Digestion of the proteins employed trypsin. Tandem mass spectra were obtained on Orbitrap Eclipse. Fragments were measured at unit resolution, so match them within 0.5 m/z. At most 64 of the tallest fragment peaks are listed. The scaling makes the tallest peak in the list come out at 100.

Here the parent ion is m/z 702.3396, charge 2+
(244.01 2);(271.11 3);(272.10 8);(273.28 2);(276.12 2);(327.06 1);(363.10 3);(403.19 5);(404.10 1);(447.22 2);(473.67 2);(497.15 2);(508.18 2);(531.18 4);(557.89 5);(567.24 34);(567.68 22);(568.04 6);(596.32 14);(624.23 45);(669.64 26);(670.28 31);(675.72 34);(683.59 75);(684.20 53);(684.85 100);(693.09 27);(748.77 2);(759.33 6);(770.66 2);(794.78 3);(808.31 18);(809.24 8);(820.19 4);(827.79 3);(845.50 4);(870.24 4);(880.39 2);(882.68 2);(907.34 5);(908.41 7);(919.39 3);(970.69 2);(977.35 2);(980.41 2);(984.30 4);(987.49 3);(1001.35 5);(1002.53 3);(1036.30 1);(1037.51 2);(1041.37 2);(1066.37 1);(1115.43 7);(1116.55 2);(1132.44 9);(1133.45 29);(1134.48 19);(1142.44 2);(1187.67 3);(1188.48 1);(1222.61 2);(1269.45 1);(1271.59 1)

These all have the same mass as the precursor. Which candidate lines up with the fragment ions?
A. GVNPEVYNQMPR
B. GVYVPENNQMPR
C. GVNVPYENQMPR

A - GVNPEVYNQMPR. Ion types: b and y; matched: 15 for A, 7 for B and 10 for C.

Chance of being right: 0.99
Identified fragments: 271.11: b(3), 272.10: y(2), 403.19: y(3), 404.10: y(3) iso1, 497.15: b(5), 531.18: y(4), 567.24: y(9)^2+, 596.32: b(6), 624.23: y(10)^2+, 693.09: precursor-18^2+, 759.33: b(7), 808.31: y(6), 809.24: y(6) iso1, 907.34: y(7), 984.30: b(9)-17, 1001.35: b(9), 1002.53: b(9) iso1, 1132.44: b(10), 1133.45: y(9), 1134.48: y(9) iso1